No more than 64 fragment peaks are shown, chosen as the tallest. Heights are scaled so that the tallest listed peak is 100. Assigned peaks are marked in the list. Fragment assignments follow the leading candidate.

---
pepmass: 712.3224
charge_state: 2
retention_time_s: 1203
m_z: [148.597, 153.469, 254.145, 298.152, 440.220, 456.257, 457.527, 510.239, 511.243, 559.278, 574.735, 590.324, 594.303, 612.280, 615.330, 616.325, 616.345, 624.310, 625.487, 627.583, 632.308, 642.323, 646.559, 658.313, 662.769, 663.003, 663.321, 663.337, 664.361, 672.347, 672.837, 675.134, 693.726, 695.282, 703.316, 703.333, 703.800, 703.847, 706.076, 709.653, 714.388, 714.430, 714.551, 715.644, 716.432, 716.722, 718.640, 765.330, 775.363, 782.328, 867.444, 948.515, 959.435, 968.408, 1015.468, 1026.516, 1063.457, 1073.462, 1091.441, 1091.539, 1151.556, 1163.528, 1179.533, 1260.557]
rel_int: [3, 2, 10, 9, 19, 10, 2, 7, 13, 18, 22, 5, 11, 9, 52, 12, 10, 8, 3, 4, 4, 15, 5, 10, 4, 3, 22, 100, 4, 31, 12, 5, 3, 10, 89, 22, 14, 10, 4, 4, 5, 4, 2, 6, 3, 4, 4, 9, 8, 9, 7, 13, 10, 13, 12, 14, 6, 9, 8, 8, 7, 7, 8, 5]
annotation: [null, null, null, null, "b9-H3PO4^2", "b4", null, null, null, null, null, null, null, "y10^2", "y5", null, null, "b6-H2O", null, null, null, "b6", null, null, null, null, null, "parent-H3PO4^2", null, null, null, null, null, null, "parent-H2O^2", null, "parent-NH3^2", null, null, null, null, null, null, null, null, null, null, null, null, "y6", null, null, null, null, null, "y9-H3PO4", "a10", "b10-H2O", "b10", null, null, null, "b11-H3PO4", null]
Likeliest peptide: EAVREGS[+79.9663]PANWK
Certainty: almost certain, 99%
Modifications: phosphorylation on S7
Chemical formula: C58H91N18O22P
From protein: Actin-like protein 6A (ACTL6A, O96019)
Species: Homo sapiens
Neutral mass: 1422.630 Da
Order taken from the database: E1-A2, V3-R4, E5-G6, P8-N10, W11-K12

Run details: The specimen is from Homo sapiens. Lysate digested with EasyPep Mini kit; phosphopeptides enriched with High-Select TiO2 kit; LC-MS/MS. Experimental condition: strain: HEK293T; material: cell lysate; extract: TiO2 phosphopeptide enrichment. Peptides were produced with trypsin as the protease.